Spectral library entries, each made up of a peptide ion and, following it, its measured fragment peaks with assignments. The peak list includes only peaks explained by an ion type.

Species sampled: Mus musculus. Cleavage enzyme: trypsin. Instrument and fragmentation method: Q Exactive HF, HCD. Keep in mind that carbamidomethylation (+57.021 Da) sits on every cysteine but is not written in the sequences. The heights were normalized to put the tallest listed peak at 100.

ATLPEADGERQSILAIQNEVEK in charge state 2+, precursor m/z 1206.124
101.071	19 [immonium Q]
102.055	27 [immonium E]
129.102	71 [y1-18]
130.086	29 [y1-17]
147.112	83 [y1]
155.081	35 [b2-18]
173.092	38 [b2]
244.091	40 [internal ADG]
258.143	100 [y2-18]
268.163	57 [b3-18]
276.154	71 [y2]
298.140	27 [internal PEA]
372.149	26 [internal QNE]
375.222	49 [y3]
413.164	44 [internal PEAD]
471.220	20 [internal QNEV]
504.264	25 [y4]
618.310	45 [y5]
729.338	33 [y6-17]
746.363	32 [y6]
859.440	18 [y7]
1063.531	41 [y19(2+)]
1197.606	28 [prec-17(2+)]
1340.676	26 [a13]
1368.662	26 [b13]
1481.738	51 [b14]
1552.774	47 [b15]
1638.871	25 [y14-18]
1665.839	51 [b16]
Reliability: 0.99

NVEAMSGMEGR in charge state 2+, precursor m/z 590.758
102.055	19 [immonium E]
104.053	7 [immonium M]
112.087	5 [immonium R-17]
158.092	18 [y1-17]
175.119	26 [y1]
186.123	100 [a2]
197.091	6 [b2-17]
214.119	25 [b2]
232.140	25 [y2]
326.135	4 [b3-17]
343.162	20 [b3]
414.197	6 [b4]
549.242	11 [y5]
636.276	20 [y6]
767.315	14 [y7]
821.327	4 [y8-17]
838.353	23 [y8]
967.396	31 [y9]
Reliability: 0.99